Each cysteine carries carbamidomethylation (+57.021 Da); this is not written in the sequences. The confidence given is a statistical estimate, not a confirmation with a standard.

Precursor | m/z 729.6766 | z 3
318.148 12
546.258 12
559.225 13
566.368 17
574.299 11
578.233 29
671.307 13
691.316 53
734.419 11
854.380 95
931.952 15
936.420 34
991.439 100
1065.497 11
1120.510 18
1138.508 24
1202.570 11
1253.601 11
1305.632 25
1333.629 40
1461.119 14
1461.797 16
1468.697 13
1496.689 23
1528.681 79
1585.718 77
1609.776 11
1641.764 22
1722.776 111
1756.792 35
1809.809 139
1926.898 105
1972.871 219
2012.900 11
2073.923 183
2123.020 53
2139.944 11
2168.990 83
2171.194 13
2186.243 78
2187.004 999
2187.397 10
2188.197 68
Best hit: LTYSHGNYLFHYICQDR, probability 0.99
Chemical formula: C99H139N27O28S
Calculated mass: 2186.0004 Da
Mass error: +3.5 ppm
Share of listed intensity explained: 75%
Bond coverage: 12 of 16
From protein: Vesicle-associated membrane protein 7 (Vamp7, P70280)
Protein positions: 43-59
Protein's organism: Mus musculus
Measured neutral mass: 2186.008 Da
Fragment annotation:
578.233 y4
691.316 y5
854.380 y6
936.420 b8
991.439 y7
1138.508 y8
1305.632 a11
1333.629 b11
1468.697 a12
1496.689 b12
1585.718 y12
1609.776 b13
1722.776 y13
1809.809 y14
1972.871 y15
2012.900 b16
2073.923 y16
2187.004 prec

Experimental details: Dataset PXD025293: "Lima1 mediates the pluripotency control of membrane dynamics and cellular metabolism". The sample is from Mus musculus. Conditions of this sample: treatment: proximity-dependent biotinylation of Lima1 interactors; extract: anti-biotin antibody enrichment of biotinylated peptides. For digestion, trypsin was used. Instrument: timsTOF Pro. These are deconvoluted peaks, so an ion of higher charge, the precursor included, can appear at its 1+ m/z.